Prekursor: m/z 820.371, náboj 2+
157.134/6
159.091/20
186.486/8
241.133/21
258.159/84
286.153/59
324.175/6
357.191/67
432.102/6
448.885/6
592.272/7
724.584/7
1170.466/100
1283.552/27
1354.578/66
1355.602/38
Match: WVAIGDENYGEGSSR (fairly high)
Modifications: none; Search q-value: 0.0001; Taxon: Caenorhabditis elegans; Neutral mass: 1638.727 Da; Stretches of unproven order: W1-V2, G5-Y9, G10-R15
Fragment annotation: 159.091 immonium W | 258.159 a2 | 286.153 b2 | 357.191 b3 | 592.272 y6 | 1170.466 y11 | 1283.552 y12 | 1354.578 y13

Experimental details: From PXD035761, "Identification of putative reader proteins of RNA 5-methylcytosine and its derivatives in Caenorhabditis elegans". The biological source of the sample is Caenorhabditis elegans. Experimental condition: material: whole worm lysate, RNA bait pulldown; time: gravid adult; medium: NGM plates with E. coli HB101. Digestion of the proteins employed trypsin. Spectrometer: Q Exactive. Peaks come from MaxQuant's processed lists, in which most multiply charged fragments are given as 1+.